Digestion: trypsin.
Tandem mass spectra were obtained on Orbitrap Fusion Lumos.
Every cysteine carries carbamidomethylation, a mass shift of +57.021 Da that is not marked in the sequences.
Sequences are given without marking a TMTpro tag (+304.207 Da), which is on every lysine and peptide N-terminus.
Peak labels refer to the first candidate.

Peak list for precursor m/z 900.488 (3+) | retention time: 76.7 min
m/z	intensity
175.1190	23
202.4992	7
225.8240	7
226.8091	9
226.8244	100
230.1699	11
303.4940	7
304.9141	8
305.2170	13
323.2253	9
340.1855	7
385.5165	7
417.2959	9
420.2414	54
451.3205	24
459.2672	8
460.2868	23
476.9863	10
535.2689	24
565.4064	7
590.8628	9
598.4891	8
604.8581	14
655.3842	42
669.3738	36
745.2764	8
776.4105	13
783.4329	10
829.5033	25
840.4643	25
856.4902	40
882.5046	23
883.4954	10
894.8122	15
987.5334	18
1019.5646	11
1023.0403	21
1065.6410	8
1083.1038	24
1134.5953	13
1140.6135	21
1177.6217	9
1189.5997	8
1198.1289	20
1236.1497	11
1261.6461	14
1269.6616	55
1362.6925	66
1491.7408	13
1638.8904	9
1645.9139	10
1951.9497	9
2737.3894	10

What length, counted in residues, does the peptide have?
Its length is 18 residues.

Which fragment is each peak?
y1 +R at 175.12, y4 +NVA at 459.27, y6 +PV at 655.38, y7 +Q at 783.43, y8 +G at 840.46, y9 +F at 987.53, y10 +F at 1134.60, y12 +PM at 1362.69, y13 +E at 1491.74, y16 2+ +QLK at 1083.10, y17 2+ +D at 1140.61, b1 +N[+0.9840] at 420.24, b2 +D at 535.27, b4 +QL at 776.41, b5 2+ +K at 604.86, b6 2+ +E at 669.37, b12 2+ at 1023.04, precursor-NH3 3+ at 894.81, cleaved tag at 305.22

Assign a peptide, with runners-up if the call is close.
N[+0.9840]DQLKEPMFFGQPVNVAR
Est. probability: 99%
Alternative assignments: none found

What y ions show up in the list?
y1, y4, y6, y7, y8, y9, y10, y12, y13, y16 and y17.

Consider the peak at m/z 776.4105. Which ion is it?
m/z 776.4105 is b4: the first 4 residues (NDQL), charge 1+.

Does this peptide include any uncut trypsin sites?
1 missed, following K5.